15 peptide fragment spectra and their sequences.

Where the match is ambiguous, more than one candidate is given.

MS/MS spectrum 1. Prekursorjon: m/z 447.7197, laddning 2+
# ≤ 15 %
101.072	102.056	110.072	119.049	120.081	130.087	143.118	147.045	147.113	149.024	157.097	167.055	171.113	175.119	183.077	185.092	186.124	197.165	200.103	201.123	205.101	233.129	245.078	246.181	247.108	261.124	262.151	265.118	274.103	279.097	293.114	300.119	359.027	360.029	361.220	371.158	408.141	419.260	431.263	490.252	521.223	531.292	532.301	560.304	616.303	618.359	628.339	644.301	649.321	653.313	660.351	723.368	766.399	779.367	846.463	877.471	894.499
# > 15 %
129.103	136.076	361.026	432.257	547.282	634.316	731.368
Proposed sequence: YPSDAVSR
Confidence: very high
Competing matches: n/a
Mods: none
Monoisotopic mass: 893.4243 Da
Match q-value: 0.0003
Order not shown by the fragments: none
Fragment assignments: 136.08 Y immonium; 143.12 int AV-28; 157.10 int PS-28; 171.11 int AV; 175.12 y1; 185.09 int PS; 233.13 a2; 261.12 b2; 262.15 y2; 274.10 int SDA; 300.12 int PSD; 361.22 y3; 371.16 int PSDA; 432.26 y4; 547.28 y5; 616.30 y6-18; 634.32 y6; 731.37 y7

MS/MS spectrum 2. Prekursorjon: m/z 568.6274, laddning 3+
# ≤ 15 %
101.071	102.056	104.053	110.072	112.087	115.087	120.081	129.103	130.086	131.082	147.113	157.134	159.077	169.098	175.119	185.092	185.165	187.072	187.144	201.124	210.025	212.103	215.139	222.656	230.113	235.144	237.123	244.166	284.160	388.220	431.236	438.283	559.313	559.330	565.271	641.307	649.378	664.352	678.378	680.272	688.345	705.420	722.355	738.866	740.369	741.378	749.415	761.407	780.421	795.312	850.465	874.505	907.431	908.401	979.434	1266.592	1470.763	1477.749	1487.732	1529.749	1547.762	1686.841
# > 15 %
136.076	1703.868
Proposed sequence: RAPLPNMYSDDLRR
Confidence: very high
Competing matches: n/a
Mods: none
Monoisotopic mass: 1702.8573 Da
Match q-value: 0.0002
Order not shown by the fragments: P3-L4, P5-N6, Y8-D10, L12-R13
Fragment assignments: 104.05 M immonium; 112.09 R-17 immonium; 136.08 Y immonium; 175.12 y1; 222.66 y3(2+); 438.28 b4; 559.33 y4; 649.38 b6; 738.87 y12(2+); 780.42 b7; 907.43 y7-17; 1266.59 y10; 1529.75 b13; 1547.76 y13; 1703.87 precursor

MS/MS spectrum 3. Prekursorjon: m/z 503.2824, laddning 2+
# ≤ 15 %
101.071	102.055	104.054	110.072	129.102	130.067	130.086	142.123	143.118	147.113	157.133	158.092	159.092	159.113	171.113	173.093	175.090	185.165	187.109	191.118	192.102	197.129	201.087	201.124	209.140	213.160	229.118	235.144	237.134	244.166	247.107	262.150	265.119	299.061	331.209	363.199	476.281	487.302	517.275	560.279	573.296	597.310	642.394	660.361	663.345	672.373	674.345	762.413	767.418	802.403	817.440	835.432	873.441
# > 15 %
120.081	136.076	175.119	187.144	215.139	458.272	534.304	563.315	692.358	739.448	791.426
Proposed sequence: TIVESLTSR
Confidence: very high
Competing matches: n/a
Mods: none
Monoisotopic mass: 1004.5502 Da
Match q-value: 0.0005
Order not shown by the fragments: T1-I2
Fragment assignments: 102.06 E immonium; 158.09 y1-17; 175.12 y1; 185.17 int IV-28; 187.14 a2; 197.13 b2-18; 201.12 int SL; 213.16 int IV; 215.14 b2; 229.12 int VE; 262.15 y2; 363.20 y3; 458.27 y4-18; 476.28 y4; 563.32 y5; 674.35 y6-18; 692.36 y6; 791.43 y7

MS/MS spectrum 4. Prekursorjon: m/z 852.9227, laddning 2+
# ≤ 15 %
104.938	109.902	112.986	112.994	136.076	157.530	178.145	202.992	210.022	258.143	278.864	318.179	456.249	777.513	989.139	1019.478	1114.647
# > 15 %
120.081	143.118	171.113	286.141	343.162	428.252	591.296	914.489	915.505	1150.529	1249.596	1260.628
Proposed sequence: GIDGIVMEAVESEVEK
Confidence: high
Competing matches: n/a
Mods: none
Monoisotopic mass: 1703.8288 Da
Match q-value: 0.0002
Order not shown by the fragments: G1-I2, E8-E11, S12-K16
Fragment assignments: 143.12 a2; 171.11 b2; 258.14 a3; 286.14 b3; 343.16 b4; 428.25 a5; 456.25 b5; 591.30 y5; 1019.48 y9; 1150.53 y10; 1249.60 y11

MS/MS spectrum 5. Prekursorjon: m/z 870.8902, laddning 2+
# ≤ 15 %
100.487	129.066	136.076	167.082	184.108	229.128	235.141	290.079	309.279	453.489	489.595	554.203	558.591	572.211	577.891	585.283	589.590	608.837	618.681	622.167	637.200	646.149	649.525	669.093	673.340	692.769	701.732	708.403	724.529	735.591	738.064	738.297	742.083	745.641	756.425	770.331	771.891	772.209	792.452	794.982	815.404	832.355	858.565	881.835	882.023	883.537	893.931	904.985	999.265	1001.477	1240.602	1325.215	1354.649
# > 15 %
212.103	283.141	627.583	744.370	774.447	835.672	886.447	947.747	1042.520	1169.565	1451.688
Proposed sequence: EC(cam)PNAPADAAAGGAAAGGGR
Confidence: high
Competing matches: n/a
Mods: carbamidomethylation on C2
Monoisotopic mass: 1739.7645 Da
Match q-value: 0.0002
Order not shown by the fragments: E1-C2, P6-A7, G12-R20
Fragment assignments: 283.14 int PNA; 290.08 b2; 554.20 b5-18; 572.21 b5; 585.28 y15(2+); 673.34 y9; 744.37 y10; 815.40 y11; 886.45 y12; 1001.48 y13; 1169.57 y15; 1240.60 y16; 1354.65 y17; 1451.69 y18

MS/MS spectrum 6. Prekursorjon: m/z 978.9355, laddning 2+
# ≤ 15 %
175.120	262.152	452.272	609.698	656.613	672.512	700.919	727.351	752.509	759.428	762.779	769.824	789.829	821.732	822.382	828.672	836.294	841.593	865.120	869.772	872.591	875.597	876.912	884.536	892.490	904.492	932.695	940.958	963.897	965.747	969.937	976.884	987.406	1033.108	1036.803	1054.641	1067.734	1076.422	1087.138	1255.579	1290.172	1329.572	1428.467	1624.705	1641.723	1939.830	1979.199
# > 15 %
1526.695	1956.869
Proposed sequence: SLDDGVDEENRHQAESR
Confidence: high
Competing matches: n/a
Mods: none
Monoisotopic mass: 1955.8569 Da
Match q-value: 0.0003
Order not shown by the fragments: S1-D3, G5-D7, E8-R11, H12-E15
Fragment assignments: 175.12 y1; 262.15 y2; 727.35 y6; 969.94 precursor-18(2+); 1255.58 y10; 1526.70 y13; 1624.71 y14-17; 1641.72 y14; 1956.87 precursor

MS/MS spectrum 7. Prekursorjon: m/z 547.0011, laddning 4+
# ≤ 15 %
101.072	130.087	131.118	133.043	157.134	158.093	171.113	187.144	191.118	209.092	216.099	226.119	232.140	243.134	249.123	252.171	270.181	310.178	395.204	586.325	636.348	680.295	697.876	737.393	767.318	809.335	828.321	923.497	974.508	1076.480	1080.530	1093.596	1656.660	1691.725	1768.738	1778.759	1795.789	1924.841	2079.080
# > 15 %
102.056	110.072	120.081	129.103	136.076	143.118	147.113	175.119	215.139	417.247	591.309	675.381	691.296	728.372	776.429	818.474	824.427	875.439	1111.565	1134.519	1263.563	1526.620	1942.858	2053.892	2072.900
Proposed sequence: IEFSSSRDEGREEMDIER
Confidence: high
Competing matches: n/a
Mods: none
Monoisotopic mass: 2183.9753 Da
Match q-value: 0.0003
Order not shown by the fragments: I1-E2, S4-D8, G10-D15, I16-E17
Fragment assignments: 102.06 E immonium; 120.08 F immonium; 158.09 y1-17; 175.12 y1; 215.14 a2; 243.13 b2; 417.25 y3; 1134.52 y9; 1263.56 y10; 1691.73 y14-17; 1768.74 b15; 1778.76 y15-17; 1795.79 y15; 1924.84 y16-18; 1942.86 y16; 2053.89 y17-18

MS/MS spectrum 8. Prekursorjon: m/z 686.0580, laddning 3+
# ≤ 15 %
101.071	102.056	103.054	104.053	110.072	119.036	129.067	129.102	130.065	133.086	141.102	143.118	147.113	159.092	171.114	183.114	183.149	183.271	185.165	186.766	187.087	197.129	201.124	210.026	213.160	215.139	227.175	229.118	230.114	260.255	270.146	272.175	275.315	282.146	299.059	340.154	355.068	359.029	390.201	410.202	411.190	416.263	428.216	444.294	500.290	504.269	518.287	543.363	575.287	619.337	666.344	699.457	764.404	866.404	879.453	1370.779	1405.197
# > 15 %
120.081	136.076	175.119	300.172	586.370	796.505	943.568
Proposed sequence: LWLSSVPTTQFPIGILQR
Confidence: very high
Competing matches: n/a
Mods: none
Monoisotopic mass: 2055.1517 Da
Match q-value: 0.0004
Order not shown by the fragments: L1-W2, L3-S4, S5-V6, P7-Q10, G14-I15, L16-Q17
Fragment assignments: 101.07 Q immonium; 120.08 F immonium; 143.12 int IG-28; 159.09 W immonium; 171.11 int IG; 175.12 y1; 183.11 int LS-18; 197.13 int VP; 201.12 int LS; 227.18 int IL; 230.11 int TQ; 272.18 a2; 300.17 b2; 416.26 y3; 428.22 int PTTQ; 500.29 b4; 575.29 int PTTQF; 586.37 y5; 699.46 y6; 796.51 y7; 943.57 y8; 1370.78 y12

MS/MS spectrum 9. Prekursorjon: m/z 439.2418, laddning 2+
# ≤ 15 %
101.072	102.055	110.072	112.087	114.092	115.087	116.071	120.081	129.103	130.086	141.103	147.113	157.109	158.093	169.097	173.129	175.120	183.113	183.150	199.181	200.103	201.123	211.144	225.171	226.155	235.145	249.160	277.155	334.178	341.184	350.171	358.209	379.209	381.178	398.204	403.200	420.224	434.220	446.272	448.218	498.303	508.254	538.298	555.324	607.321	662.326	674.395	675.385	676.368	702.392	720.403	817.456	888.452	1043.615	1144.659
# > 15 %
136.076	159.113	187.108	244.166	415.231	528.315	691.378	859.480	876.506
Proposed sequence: SVYLGNPK
Confidence: very high
Competing matches: n/a
Mods: none
Monoisotopic mass: 876.4705 Da
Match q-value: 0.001
Order not shown by the fragments: S1-V2
Fragment assignments: 129.10 y1-18; 130.09 y1-17; 136.08 Y immonium; 147.11 y1; 159.11 a2; 169.10 b2-18; 187.11 b2; 226.16 y2-18; 244.17 y2; 249.16 int YL-28; 277.16 int YL; 334.18 int YLG; 341.18 y3-17; 350.17 b3; 358.21 y3; 398.20 y4-17; 415.23 y4; 448.22 int YLGN; 528.32 y5; 691.38 y6

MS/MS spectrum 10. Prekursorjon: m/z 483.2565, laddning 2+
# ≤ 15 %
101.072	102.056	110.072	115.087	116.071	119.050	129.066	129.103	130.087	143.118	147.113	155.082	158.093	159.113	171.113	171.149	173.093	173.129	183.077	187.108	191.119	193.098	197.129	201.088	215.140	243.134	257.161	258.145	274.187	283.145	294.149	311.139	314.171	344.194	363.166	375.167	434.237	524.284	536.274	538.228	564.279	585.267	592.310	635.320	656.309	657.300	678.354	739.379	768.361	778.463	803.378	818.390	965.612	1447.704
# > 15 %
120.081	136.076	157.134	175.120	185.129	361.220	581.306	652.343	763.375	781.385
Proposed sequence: ALEAGYSVR
Confidence: very high
Competing matches: n/a
Mods: none
Monoisotopic mass: 964.4978 Da
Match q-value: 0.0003
Order not shown by the fragments: A1-L2
Fragment assignments: 101.07 int AG-28; 102.06 E immonium; 129.07 int AG; 136.08 Y immonium; 157.13 a2; 158.09 y1-17; 159.11 int SV-28; 173.09 int EA-28; 175.12 y1; 183.08 int EA-18; 185.13 b2; 187.11 int SV; 201.09 int EA; 215.14 int LE-28; 243.13 int LE; 257.16 y2-17; 274.19 y2; 314.17 b3; 344.19 y3-17; 361.22 y3; 524.28 y4; 564.28 y5-17; 581.31 y5; 635.32 y6-17; 652.34 y6; 763.38 y7-18; 781.39 y7

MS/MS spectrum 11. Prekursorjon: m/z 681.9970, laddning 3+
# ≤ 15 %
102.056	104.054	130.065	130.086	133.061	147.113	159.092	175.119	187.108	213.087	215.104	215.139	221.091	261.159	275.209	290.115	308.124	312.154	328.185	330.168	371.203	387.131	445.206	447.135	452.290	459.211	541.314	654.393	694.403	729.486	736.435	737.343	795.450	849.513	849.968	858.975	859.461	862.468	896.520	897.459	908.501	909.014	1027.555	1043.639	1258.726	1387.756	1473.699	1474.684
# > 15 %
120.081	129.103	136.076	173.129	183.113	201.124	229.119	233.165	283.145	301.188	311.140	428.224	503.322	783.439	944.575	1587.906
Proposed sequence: FYFISDEDMLEILGHSK
Confidence: very high
Competing matches: n/a
Mods: none
Monoisotopic mass: 2042.9659 Da
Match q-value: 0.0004
Order not shown by the fragments: F1-Y2, F3-I4, S5-D8, H15-S16
Fragment assignments: 102.06 E immonium; 104.05 M immonium; 120.08 F immonium; 129.10 y1-18; 130.09 y1-17; 136.08 Y immonium; 147.11 y1; 283.15 a2; 311.14 b2; 371.20 y3; 428.22 y4; 447.14 int SDED; 541.31 y5; 654.39 y6; 737.34 y13(2+); 783.44 y7; 896.52 y8; 1027.56 y9; 1473.70 y13

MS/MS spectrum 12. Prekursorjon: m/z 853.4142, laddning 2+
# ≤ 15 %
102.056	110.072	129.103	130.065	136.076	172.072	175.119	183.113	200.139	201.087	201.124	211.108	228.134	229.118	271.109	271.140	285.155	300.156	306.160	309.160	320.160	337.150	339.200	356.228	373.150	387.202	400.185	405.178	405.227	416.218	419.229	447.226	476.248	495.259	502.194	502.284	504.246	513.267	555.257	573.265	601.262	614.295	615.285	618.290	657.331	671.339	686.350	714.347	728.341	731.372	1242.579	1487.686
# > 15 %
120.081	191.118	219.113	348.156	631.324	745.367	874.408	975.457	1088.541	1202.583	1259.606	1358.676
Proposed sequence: FAEVGNITENPEVMR
Confidence: very high
Competing matches: n/a
Mods: none
Monoisotopic mass: 1704.8141 Da
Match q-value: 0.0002
Order not shown by the fragments: F1-A2, P11-E12
Fragment assignments: 102.06 E immonium; 120.08 F immonium; 172.07 int GN; 175.12 y1; 191.12 a2; 200.14 int NI-28; 201.09 int AE; 201.12 int EV-28; 211.11 int EV-18; 219.11 b2; 228.13 int NI; 229.12 int EV; 271.14 int VGN; 285.16 int GNI; 300.16 int AEV; 306.16 y2; 320.16 a3; 348.16 b3; 400.19 int EVGN; 405.23 y3; 419.23 a4; 447.23 b4; 476.25 a5; 504.25 b5; 601.26 b6-17; 614.30 y5-17; 618.29 b6; 631.32 y5; 714.35 b7-17; 728.34 y6-17; 731.37 b7; 745.37 y6; 874.41 y7; 975.46 y8; 1088.54 y9; 1202.58 y10; 1242.58 y11-17; 1259.61 y11; 1358.68 y12

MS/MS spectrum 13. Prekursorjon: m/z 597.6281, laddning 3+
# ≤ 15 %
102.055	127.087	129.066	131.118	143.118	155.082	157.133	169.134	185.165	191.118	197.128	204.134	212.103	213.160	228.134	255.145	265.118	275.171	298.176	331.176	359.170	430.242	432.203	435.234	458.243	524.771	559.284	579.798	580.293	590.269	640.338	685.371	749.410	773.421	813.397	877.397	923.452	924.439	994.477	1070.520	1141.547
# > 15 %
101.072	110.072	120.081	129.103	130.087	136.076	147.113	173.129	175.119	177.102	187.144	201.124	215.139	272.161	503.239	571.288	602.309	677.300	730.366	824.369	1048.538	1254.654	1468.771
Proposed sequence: SIGPGFVQQM(ox)QVAC(cam)PR
Confidence: very high
Competing matches: n/a
Mods: oxidation on M10 and carbamidomethylation on C14
Monoisotopic mass: 1789.8604 Da
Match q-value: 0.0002
Order not shown by the fragments: S1-I2, G3-F6, V7-Q9, C14-P15
Fragment assignments: 101.07 Q immonium; 120.08 F immonium; 173.13 a2; 175.12 y1; 201.12 b2; 212.10 int GPG; 255.15 y2-17; 359.17 int GPGF; 432.20 y3; 503.24 y4; 559.28 b6; 602.31 y5; 730.37 y6; 877.40 y7

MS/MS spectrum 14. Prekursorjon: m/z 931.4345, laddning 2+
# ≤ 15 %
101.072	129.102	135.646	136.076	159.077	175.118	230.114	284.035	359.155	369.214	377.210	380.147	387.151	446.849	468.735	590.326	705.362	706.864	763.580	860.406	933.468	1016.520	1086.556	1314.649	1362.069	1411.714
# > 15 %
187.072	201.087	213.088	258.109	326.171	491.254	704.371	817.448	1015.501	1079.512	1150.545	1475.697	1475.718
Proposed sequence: GEAEPDLAM(ox)DINVNTTR
Confidence: very high
Competing matches: n/a
Mods: oxidation on M9
Monoisotopic mass: 1860.8524 Da
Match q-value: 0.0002
Order not shown by the fragments: G1-E2, P5-L7, M9-D10
Fragment assignments: 159.08 a2; 175.12 y1; 187.07 b2; 201.09 int EA; 213.09 int PD; 230.11 a3; 258.11 b3; 326.17 int PDL; 359.16 a4; 377.21 y3; 387.15 b4; 491.25 y4; 590.33 y5; 704.37 y6; 817.45 y7; 1079.51 y9; 1086.56 y10-64; 1150.55 y10; 1411.71 y13-64; 1475.72 y13

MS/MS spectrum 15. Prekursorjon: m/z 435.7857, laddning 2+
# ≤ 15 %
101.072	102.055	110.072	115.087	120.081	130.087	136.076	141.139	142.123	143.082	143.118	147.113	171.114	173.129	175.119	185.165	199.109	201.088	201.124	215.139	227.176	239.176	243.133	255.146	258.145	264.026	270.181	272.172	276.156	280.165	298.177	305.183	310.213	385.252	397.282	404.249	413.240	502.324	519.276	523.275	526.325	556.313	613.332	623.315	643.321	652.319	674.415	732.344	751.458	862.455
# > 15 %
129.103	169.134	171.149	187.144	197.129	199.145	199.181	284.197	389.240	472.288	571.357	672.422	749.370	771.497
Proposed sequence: VVGLILEK
Confidence: very high
Competing matches: n/a
Mods: none
Monoisotopic mass: 869.5586 Da
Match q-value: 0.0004
Order not shown by the fragments: G3-L4
Fragment assignments: 102.06 E immonium; 129.10 y1-18; 130.09 y1-17; 147.11 y1; 171.15 a2; 199.15 b2; 258.15 y2-18; 270.18 int VGL; 276.16 y2; 284.20 int GLI; 389.24 y3; 397.28 int GLIL; 502.32 y4; 771.50 y7

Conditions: Sample organism: Trypanosoma brucei. The study asks which proteins lie close to the flagellar tip protein CARP3, which is needed for social motility and tsetse fly salivary gland colonization in Trypanosoma brucei. Proteolysis: trypsin. Spectrometer: Q Exactive. These are deconvoluted peaks, so an ion of higher charge, the precursor included, can appear at its 1+ m/z.